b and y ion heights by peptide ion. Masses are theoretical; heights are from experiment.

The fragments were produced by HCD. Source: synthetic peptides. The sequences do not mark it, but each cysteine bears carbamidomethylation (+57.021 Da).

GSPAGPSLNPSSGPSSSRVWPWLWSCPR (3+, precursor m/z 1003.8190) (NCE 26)
* 145.061(24) b2
* 175.119(50) y1
* 242.114(193) b3
* 272.172(30) y2
* 313.151(207) b4
* 353.160(42) y5++
* 370.172(299) b5
* 551.269(26) y8++
* 554.257(53) b7
* 644.308(21) y9++
* 667.341(107) b8
* 705.314(55) y5
* 781.384(181) b9
* 818.398(51) y6
* 950.967(43) y15++
* 965.469(30) b11
* 979.478(152) y16++
* 1022.994(97) y17++
* 1066.510(78) y18++
* 1101.530(143) y8
* 1115.036(999) y19++
* 1172.058(432) y20++
* 1228.600(82) y21++
* 1272.116(56) y22++
* 1287.609(32) y9
* 1320.642(269) y23++
* 1349.153(196) y24++
* 1384.672(97) y25++
* 1386.678(34) y10

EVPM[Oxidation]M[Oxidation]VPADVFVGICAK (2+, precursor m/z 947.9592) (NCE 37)
* 147.113(67) y1
* 218.150(89) y2
* 229.118(26) b2
* 378.181(539) y3
* 491.265(87) y4
* 548.286(643) y5
* 588.808(45) y11++
* 647.354(281) y6
* 794.423(256) y7
* 833.904(16) y15++
* 893.491(172) y8
* 1008.518(91) y9
* 1079.555(60) y10
* 1176.608(999) y11
* 1275.677(90) y12
* 1422.712(16) y13

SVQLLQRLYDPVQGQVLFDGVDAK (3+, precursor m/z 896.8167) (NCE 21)
* 147.113(41) y1
* 187.108(87) b2
* 218.150(125) y2
* 315.166(241) b3
* 333.177(201) y3
* 413.251(64) b7++
* 428.250(169) b4
* 469.793(110) b8++
* 489.267(177) y5
* 541.334(115) b5
* 546.290(38) y10++
* 551.324(54) b9++
* 604.294(242) y6
* 608.838(173) b10++
* 638.830(337) y12++
* 657.364(232) b11++
* 706.898(246) b12++
* 736.891(999) y14++
* 751.362(433) y7
* 770.928(323) b13++
* 794.404(295) y15++
* 799.438(149) b14++
* 825.494(104) b7
* 863.468(308) b15++
* 864.446(913) y8
* 913.002(455) b16++
* 932.478(86) y17++
* 938.578(239) b8
* 963.515(446) y9
* 969.544(187) b17++
* 1043.078(67) b18++
* 1074.558(181) y19++
* 1091.573(133) y10
* 1101.641(506) b9
* 1131.100(103) y20++
* 1148.595(573) y11
* 1187.642(152) y21++
* 1216.668(754) b10
* 1251.671(93) y22++
* 1276.653(284) y12
* 1412.790(236) b12
* 1472.774(89) y14
* 1540.848(63) b13
* 1587.801(73) y15

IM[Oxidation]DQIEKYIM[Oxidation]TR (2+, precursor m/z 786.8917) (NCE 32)
* 175.119(234) y1
* 261.127(519) b2
* 276.167(160) y2
* 376.154(323) b3
* 414.226(31) y6++
* 423.202(282) y3
* 504.212(477) b4
* 535.289(64) y8++
* 536.286(342) y4
* 599.318(260) y9++
* 617.296(123) b5
* 656.832(485) y10++
* 699.349(694) y5
* 730.350(338) y11++
* 827.444(556) y6
* 956.487(999) y7
* 1037.497(80) b8
* 1069.571(394) y8
* 1197.630(141) y9
* 1312.657(432) y10